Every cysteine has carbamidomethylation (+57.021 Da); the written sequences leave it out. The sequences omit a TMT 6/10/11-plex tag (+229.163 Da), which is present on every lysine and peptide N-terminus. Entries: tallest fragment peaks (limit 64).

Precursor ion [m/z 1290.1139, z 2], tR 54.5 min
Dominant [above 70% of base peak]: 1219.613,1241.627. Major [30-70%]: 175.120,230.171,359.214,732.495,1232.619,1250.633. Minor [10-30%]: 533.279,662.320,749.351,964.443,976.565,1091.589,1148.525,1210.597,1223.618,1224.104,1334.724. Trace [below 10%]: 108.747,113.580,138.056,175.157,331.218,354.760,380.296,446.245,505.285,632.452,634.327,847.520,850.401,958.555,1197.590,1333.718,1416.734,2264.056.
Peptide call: ESSESTNTT[Phospho]IEDEDTKVR - moderate; else ESSESTNT[Phospho]TIEDEDTKVR - very weak
The site of the modification is ambiguous.
Protein: Calcium/calmodulin-dependent protein kinase type II subunit alpha (Camk2a, P11798)
Position in protein: 329-346
Assignments for the first candidate:
y1 175.12
intact tag 230.17
a1 331.22
b1 359.21
b2 446.25
a3 505.29
b3 533.28
a4 634.33
b4 662.32
y4 732.50
b5 749.35
y5 847.52
b6 850.40
y6-H2O 958.56
b7 964.44
y6 976.57
y7 1091.59
b9-H3PO4 1148.53
y9 1333.72
y9+i 1334.72

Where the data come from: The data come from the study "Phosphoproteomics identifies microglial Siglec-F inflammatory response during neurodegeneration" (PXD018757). Organism of origin: Mus musculus. Conditions of this sample: method: TMT labelled, phosphopeptide enrichment, LC-MS/MS. The proteins underwent trypsin digestion. Acquired with HCD fragmentation.